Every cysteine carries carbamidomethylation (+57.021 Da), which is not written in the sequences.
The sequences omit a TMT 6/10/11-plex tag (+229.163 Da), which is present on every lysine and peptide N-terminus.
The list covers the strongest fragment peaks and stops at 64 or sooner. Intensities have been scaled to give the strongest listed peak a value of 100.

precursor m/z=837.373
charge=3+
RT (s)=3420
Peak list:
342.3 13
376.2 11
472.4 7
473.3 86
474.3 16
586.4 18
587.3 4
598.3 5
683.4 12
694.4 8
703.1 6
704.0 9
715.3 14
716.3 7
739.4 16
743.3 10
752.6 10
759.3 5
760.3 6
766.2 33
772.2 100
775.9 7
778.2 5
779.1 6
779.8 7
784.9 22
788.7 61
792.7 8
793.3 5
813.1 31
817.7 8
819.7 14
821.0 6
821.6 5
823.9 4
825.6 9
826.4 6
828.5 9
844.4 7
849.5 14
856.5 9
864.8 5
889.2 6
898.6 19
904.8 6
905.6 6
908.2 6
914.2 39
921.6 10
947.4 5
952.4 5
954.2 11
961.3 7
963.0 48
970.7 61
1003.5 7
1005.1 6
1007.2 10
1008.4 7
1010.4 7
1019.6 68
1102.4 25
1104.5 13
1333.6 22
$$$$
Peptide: VAS[Phospho]ETHSEGS[Phospho]EYEELPK
Probability correct: 30%
Competing matches: VAS[Phospho]ET[Phospho]HSEGSEYEELPK 25%; VAS[Phospho]ETHS[Phospho]EGSEYEELPK 20%; VASET[Phospho]HSEGS[Phospho]EYEELPK 10%
Positional isomers that this scan does not fully resolve.
Observed mass: 2509.097 Da
Marked peaks (top candidate): y1 (376.2); y2 (473.3); y3 (586.4); y4 (715.3); y5 (844.4); y11 2+ (788.7); b11 2+ (752.6); b13 2+ (898.6); b14 2+ (963.0); b15 2+ (1019.6); y11-H2O 2+ (779.8); b4-H3PO4 (598.3); b7-H2O (1003.5); b11-H3PO4 2+ (703.1); b11-H2O 2+ (743.3); b12-H3PO4 2+ (784.9); b13-H3PO4 2+ (849.5); b14-H3PO4 2+ (914.2); b15-H3PO4 2+ (970.7); b15-H2O 2+ (1010.4); y15-H3PO4 2+ or y6 (1007.2); y2 M+1 (474.3); y3 M+1 (587.3); y4 M+1 (716.3)

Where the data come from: The sample is from Homo sapiens. Conditions of this sample: strain: HEK293T; material: cells; extract: phosphopeptide enrichment (Fe-NTA); fraction: 2. Digestion of the proteins employed trypsin. The measurements used Orbitrap Fusion Lumos as the mass spectrometer and CID for fragmentation. Fragment tolerance: 0.5 m/z.